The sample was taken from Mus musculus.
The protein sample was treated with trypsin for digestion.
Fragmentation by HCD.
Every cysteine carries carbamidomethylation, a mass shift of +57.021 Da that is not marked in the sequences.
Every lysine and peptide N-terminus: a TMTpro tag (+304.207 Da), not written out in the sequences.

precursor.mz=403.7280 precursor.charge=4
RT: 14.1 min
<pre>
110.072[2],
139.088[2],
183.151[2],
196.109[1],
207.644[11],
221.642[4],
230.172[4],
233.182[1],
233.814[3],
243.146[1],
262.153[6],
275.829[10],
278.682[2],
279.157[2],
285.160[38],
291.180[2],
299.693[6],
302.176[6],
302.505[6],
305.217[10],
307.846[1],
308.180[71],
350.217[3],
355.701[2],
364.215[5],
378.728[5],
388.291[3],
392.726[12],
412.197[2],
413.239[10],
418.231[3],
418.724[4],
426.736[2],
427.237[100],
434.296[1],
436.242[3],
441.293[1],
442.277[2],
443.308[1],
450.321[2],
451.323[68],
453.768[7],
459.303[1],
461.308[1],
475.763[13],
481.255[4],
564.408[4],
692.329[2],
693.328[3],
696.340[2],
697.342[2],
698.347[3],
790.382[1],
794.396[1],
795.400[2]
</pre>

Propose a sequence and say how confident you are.
* HREGS[Phospho]PLK 99%

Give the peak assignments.
imm(H)	110.072
b1 2+	221.642
b3 3+	243.146
b4 3+	262.153
b2-NH3 2+	291.180
b2 2+	299.693
tag ion	305.217
b3-NH3 2+	355.701
b3 2+	364.215
b4 2+	392.726
b5-H3PO4 2+	427.237
y1-NH3	434.296
b1	442.277
y1	451.323
b6-H3PO4 2+	475.763
y2	564.408

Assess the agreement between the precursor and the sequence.
The calculated m/z comes out at 403.7270, for an error of +2.4 ppm.